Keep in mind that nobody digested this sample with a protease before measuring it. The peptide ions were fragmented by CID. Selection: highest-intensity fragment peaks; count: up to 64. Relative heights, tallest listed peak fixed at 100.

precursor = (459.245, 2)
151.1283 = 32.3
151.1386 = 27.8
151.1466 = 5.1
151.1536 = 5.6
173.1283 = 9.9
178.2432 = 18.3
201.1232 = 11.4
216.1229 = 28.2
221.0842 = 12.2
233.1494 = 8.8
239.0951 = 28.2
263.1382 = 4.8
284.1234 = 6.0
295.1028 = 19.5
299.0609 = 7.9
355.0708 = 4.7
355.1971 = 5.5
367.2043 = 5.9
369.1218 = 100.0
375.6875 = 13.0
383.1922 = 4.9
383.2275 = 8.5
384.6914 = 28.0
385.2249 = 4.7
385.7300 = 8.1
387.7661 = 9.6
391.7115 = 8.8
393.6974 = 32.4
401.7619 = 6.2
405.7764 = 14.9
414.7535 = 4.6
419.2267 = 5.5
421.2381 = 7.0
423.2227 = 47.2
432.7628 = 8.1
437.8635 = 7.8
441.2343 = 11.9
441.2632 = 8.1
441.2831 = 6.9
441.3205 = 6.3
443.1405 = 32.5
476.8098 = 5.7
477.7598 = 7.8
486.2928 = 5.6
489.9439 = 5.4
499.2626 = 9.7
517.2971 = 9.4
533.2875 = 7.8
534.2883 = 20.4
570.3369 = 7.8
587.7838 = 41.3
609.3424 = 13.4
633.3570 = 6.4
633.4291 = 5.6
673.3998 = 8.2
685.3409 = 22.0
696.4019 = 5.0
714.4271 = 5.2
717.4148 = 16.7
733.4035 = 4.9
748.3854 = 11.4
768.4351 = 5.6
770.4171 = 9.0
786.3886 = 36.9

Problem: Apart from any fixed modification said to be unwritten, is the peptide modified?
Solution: No modification to report.

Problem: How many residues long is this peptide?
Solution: The peptide has 8 residues.

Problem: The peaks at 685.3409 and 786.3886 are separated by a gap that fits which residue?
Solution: A residue mass of 101.0477, that of threonine (T), matches the observed gap of 101.0477.

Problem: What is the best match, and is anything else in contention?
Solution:
1. SPRASWTL (85%)

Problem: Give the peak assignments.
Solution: {"786.3886": "b7", "393.6974": "b7(2+)", "384.6914": "b7-H2O(2+)", "685.3409": "b6", "499.2626": "b5", "233.1494": "y2", "367.2043": "y6(2+)", "419.2267": "y3", "733.4035": "y6"}

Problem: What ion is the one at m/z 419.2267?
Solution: The annotation at m/z 419.2267 is y3, which stands for the last 3 residues (WTL), charge 1+.

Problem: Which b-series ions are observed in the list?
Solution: b5, b6 and b7.

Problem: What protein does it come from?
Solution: BCAS3 microtubule associated cell migration factor (BCAS3, Q9H6U6), residues 649 to 656.

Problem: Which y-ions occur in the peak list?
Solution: y2, y3 and y6.